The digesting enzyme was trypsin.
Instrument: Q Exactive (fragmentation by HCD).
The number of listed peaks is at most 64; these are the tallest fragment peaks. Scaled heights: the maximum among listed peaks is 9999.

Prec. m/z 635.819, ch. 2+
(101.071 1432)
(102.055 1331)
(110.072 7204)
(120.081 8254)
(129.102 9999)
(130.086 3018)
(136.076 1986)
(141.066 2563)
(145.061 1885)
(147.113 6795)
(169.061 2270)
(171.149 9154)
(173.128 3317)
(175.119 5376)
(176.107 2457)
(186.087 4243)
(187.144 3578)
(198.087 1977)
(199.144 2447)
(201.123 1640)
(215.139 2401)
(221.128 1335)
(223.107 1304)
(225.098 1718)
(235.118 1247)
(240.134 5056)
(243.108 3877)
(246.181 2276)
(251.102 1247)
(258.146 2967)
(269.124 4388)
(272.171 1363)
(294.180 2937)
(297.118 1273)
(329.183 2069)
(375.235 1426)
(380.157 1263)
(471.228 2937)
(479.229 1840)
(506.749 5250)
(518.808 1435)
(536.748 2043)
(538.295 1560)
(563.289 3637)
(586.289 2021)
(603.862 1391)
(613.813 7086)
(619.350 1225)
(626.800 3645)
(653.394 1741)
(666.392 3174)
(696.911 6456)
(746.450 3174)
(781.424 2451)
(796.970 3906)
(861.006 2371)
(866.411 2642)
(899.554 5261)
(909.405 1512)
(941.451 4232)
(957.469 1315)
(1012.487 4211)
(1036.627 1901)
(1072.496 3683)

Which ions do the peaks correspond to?
147.113 is y1 +K, 294.180 is y2 +F, 957.469 is y8, 479.229 is y8^2, 1072.496 is y9 +D, 536.748 is y9^2, 586.289 is y10^2 +V, 199.144 is b2 +VV, 129.102 is y1-H2O, 130.086 is y1-NH3, 171.149 is a2, 102.055 is immonium E, 120.081 is immonium F

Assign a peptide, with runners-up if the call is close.
VVDGSKFDEFK (confident, 98%)

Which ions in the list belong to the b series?
b2.

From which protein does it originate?
methylcrotonoyl-CoA carboxylase (NEMVEDRAFT_v1g204823, A7S0B5), residues 290 to 300.

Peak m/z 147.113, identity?
The peak at m/z 147.113 is y1: the last residue (K), charge 1+.

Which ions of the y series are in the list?
y1, y2, y8, y9 and y10.